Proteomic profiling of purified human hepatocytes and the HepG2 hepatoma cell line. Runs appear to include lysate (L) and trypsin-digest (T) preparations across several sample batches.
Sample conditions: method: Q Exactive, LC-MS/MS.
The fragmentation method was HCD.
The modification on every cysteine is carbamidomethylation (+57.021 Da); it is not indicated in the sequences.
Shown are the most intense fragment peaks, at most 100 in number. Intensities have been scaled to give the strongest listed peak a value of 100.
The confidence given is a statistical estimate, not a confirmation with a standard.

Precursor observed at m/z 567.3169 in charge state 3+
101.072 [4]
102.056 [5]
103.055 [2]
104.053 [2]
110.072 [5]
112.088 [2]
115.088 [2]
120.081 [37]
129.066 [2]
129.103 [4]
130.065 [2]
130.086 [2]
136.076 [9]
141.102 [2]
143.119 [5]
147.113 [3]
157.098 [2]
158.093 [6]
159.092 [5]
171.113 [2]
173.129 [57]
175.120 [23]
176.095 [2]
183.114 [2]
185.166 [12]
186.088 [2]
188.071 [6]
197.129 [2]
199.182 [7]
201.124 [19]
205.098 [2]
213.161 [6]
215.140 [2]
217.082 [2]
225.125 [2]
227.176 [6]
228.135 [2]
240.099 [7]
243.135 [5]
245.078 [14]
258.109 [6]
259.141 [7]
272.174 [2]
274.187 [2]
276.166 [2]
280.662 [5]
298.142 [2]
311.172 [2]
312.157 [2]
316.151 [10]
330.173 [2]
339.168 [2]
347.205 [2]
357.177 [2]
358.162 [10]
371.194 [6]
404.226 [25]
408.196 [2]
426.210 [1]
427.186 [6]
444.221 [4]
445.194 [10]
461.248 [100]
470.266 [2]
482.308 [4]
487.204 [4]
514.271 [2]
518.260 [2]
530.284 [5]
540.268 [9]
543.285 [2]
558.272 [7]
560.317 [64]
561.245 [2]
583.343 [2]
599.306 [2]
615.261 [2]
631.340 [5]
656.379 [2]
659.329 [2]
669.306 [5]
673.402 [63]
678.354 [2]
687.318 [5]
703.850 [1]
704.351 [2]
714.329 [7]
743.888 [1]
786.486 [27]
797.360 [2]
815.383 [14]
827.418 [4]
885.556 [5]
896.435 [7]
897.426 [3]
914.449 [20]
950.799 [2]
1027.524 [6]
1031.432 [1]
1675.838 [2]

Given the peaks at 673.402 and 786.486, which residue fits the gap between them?
The gap comes to 113.084. The residue that fits is leucine or isoleucine (L/I), residue mass 113.084.

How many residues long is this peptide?
Length: 16 residues.

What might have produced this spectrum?
SLDEIEQVILVGGATR (99%)

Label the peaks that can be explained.
175.120 y1 | 276.166 y2 | 347.205 y3 | 404.226 y4 | 461.248 y5 | 560.317 y6 | 280.662 y6²⁺ | 673.402 y7 | 786.486 y8 | 885.556 y9 | 201.124 b2 | 316.151 b3 | 445.194 b4 | 687.318 b6 | 815.383 b7 | 914.449 b8 | 158.093 y1-NH3 | 259.141 y2-NH3 | 444.221 y5-NH3 | 543.285 y6-NH3 | 656.379 y7-NH3 | 183.114 b2-H2O | 298.142 b3-H2O | 427.186 b4-H2O | 540.268 b5-H2O | 669.306 b6-H2O | 896.435 b8-H2O | 897.426 b8-NH3 | 173.129 a2 | 659.329 a6 | 129.066 int. GA | 129.103 int. VG-CO | 157.098 int. VG | 185.166 int. VI-CO | 186.088 int. GGA | 199.182 int. IL-CO | 213.161 int. VI | 215.140 int. EI-CO | 217.082 int. DE-CO | 225.125 int. EI-H2O | 227.176 int. IL | 228.135 int. QV | 240.099 int. EQ-H2O | 243.135 int. EI | 245.078 int. DE | 258.109 int. EQ | 339.168 int. EQV-H2O | 357.177 int. EQV | 358.162 int. LDE | 371.194 int. IEQ | 470.266 int. IEQV | 487.204 int. DEIE | 101.072 imm. Q | 102.056 imm. E | 112.088 imm. R-NH3

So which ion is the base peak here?
The ion at m/z 461.248 is y5, corresponding to the last 5 residues (GGATR), charge 1+.